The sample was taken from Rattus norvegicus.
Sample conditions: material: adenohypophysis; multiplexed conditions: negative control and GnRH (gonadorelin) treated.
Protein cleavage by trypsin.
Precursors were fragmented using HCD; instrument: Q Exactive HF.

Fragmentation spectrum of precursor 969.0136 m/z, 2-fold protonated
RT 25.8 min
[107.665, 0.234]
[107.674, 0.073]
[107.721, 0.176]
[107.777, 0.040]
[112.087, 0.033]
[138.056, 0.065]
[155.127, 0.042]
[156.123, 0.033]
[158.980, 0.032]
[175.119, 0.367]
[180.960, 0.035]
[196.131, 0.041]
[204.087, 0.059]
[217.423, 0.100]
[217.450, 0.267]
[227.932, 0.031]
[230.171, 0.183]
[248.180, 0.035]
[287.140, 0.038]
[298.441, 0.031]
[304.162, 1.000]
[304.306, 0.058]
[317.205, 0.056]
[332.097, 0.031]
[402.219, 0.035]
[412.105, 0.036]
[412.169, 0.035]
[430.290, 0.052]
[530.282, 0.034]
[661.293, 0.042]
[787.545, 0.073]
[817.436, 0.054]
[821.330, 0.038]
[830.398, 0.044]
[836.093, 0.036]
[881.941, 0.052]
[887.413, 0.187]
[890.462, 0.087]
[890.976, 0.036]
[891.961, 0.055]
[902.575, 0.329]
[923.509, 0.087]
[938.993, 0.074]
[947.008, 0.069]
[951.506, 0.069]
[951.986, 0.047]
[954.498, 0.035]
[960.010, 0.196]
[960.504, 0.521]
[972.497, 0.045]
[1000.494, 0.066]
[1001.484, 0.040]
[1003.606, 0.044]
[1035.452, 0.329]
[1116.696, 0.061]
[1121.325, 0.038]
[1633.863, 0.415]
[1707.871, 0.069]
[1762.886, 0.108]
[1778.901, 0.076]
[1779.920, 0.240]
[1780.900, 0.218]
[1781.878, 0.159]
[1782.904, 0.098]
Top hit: [TMT6plex]-SIK[TMT6plex]DTIC[Carbamidomethyl]NQDER
P(correct): 99%
PTMs: a TMT 6/10/11-plex tag on the N-terminus, a TMT 6/10/11-plex tag on K3 and carbamidomethylation on C7; Molecular formula: C74[13C]8H139N21[15N]2O28S; Calculated monoisotopic mass: 1936.0090 Da; Error: +1.9 ppm; Matched intensity: 54%; Bonds covered: 9 of 11; Taxon: Rattus norvegicus; Residues the ladder does not order: N8-D10
Annotated peaks: y2 at 304.162; p-NH3++ at 960.504; b10 at 1633.863; y1 at 175.119; b4 at 902.575; y8 at 1035.452; p-H2O++ at 960.010; intact tag at 230.171; b11 at 1762.886; b3 at 787.545; b6 at 1116.696; b1 at 317.205; b10++ at 817.436; b11++ at 881.941; b2 at 430.290; b5 at 1003.606; y5 at 661.293; y2-NH3 at 287.140; y6 at 821.330; imm. R-NH3 at 112.087